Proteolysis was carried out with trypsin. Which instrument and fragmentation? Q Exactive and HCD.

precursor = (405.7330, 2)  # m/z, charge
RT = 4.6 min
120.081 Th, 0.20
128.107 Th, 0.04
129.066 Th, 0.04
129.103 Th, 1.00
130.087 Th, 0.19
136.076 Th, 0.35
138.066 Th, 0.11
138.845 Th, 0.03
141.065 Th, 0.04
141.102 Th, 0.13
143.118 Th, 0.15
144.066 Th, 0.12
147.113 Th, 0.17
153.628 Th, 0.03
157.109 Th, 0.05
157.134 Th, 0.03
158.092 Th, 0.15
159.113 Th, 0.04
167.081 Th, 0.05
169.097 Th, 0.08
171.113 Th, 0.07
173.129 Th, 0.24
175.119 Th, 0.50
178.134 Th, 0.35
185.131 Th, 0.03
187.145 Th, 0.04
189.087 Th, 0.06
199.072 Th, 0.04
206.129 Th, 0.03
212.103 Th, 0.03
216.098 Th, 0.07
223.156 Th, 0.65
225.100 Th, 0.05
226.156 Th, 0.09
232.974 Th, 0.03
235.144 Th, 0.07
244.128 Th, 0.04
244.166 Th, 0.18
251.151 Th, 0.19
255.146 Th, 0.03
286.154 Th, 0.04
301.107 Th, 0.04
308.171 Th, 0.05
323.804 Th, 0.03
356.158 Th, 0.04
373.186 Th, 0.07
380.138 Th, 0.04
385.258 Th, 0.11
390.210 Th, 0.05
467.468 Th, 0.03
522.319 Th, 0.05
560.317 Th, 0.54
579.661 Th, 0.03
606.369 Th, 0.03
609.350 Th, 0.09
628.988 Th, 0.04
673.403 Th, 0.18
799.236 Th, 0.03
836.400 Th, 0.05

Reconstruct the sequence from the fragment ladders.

A precursor at m/z 405.7330 with charge 2+ means a neutral mass of 809.451 Da.

The y series goes from the C-terminus, and its starting value is water plus a proton (19.018):
y1 175.119: +156.101 = R
y3 390.210: +215.091 = maybe N + T, or Q + S; order not shown
y5 560.317: +170.107 = maybe A + V, or G + L/I; order not shown
y6 673.403: +113.086 = L/I
Whole peptide (MH+) minus the last y ion: 137.06 = H

b ladder, read from the N-terminal end, beginning with a proton (1.007):
b2 251.151: +250.144 = maybe H + L/I; order not shown
b3 308.171: +57.020 = G

From b 308.171, y 390.210 and the neutral mass: 113.09 = L/I

That gives HLGL[215.091]R; these steps do not settle the rest. I and L are not distinguished.

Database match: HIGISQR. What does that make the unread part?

The gap of 215.091 is SQ, calculated 215.091.
Whole peptide: calculated 809.451 Da, measured 809.451.

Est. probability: 0.95
Labelled peaks:
y1 +R	175.12
y3 +SQ	390.21
y5 +GI	560.32
y6 +I	673.40
b2 +HI	251.15
b3 +G	308.17
y1-H2O	157.11
y1-NH3	158.09
y2-NH3	286.15
y3-NH3	373.19
a2	223.16